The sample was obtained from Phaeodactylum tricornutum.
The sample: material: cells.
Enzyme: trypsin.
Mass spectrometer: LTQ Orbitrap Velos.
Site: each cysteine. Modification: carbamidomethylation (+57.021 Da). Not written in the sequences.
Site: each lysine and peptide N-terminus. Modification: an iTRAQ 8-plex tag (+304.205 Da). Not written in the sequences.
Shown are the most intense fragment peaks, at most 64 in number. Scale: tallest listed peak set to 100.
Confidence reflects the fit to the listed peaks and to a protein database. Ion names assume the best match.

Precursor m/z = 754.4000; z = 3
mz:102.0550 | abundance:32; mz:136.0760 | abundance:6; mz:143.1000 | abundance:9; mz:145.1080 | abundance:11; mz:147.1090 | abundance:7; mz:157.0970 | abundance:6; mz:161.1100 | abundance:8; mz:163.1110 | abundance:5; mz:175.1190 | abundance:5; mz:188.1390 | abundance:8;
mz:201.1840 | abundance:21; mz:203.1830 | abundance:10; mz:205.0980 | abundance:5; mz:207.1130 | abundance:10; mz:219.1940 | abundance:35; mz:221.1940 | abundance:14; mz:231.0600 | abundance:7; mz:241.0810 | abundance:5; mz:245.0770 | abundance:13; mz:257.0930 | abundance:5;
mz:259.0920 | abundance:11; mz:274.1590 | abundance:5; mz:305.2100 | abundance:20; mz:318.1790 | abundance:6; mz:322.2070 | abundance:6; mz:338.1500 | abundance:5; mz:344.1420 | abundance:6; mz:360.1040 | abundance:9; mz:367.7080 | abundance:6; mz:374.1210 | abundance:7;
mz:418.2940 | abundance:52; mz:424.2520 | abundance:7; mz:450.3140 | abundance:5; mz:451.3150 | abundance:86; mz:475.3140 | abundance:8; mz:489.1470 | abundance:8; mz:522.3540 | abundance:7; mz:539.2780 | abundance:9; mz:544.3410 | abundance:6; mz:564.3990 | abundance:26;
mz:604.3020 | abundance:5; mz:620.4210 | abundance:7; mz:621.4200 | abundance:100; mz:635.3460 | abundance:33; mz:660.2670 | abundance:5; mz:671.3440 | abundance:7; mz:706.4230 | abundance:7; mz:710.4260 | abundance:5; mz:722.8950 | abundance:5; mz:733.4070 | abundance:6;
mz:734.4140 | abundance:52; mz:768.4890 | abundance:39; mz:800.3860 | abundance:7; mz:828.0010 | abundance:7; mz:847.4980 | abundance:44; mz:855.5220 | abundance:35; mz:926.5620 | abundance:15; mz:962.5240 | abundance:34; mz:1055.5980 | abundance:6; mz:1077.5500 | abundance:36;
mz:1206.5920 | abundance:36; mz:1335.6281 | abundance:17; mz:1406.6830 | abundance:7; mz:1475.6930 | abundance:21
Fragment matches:
621.4200	y3
451.3150	y1
734.4140	b4
418.2940	b1
847.4980	b5
768.4890	y4
1077.5500	b7
1206.5920	b8
855.5220	y5
962.5240	b6
635.3460	b3
102.0550	immonium E
564.3990	y2
1475.6930	b11-H2O
305.2100	tag ion
1335.6281	b9
926.5620	y6
245.0770	internal DE
259.0920	internal EE
360.1040	internal DDE
475.3140	b2
489.1470	internal DDEE
231.0600	internal DD
706.4230	a4
1406.6830	b10
344.1420	internal LDD
318.1790	internal FGL
1055.5980	y7
241.0810	internal EE-H2O
205.0980	internal FG
Shortlist:
* IGCVLDDEEASFGLK	confident, 99%
PTMs: only the fixed ones
Molecular formula: C85[13C]14H161N23[15N]2O32S
Calculated monoisotopic mass: 2260.1871 Da
Cleavages seen: 14 of 14
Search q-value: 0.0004
Measured neutral mass: 2260.178 Da